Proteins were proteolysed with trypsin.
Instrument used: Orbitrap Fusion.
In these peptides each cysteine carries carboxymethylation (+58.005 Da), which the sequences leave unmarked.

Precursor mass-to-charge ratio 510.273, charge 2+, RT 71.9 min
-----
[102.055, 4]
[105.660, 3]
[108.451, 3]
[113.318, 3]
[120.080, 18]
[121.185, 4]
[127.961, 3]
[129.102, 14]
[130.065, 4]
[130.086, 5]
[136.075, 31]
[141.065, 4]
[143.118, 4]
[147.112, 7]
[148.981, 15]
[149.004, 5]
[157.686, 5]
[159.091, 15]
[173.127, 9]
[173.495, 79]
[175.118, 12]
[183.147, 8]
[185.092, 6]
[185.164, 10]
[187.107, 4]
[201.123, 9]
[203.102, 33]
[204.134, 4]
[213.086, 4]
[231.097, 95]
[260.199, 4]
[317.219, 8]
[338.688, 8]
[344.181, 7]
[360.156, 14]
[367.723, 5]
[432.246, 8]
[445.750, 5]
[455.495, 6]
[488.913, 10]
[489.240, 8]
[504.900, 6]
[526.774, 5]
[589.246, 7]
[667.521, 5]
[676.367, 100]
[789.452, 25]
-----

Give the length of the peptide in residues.
A total of 9 residues.

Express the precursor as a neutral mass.
1018.531 Da; that is (m/z − 1.00728) times 2.

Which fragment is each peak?
147.11 y1 +K, 204.13 y2 +G, 317.22 y3 +L, 432.25 y4 +D, 676.37 y6 +PF, 338.69 y6^2, 789.45 y7 +I, 231.10 b2 +TE, 344.18 b3 +I, 129.10 y1-H2O, 130.09 y1-NH3, 187.11 y2-NH3, 213.09 b2-H2O, 203.10 a2, 360.16 internal-PFD, 102.06 imm E, 120.08 imm F

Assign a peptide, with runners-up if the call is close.
TEIPFDLGK
ID confidence: 99%
Also possible: n/a

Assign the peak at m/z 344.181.
At m/z 344.181: b3, corresponding to the first 3 residues (TEI), charge 1+.

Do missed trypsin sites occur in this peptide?
There are none.

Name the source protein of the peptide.
Myomesin-3 (MYOM3, A0A4X1VZ22), residues 636 to 644 (not unique: other genes encoding it, 1).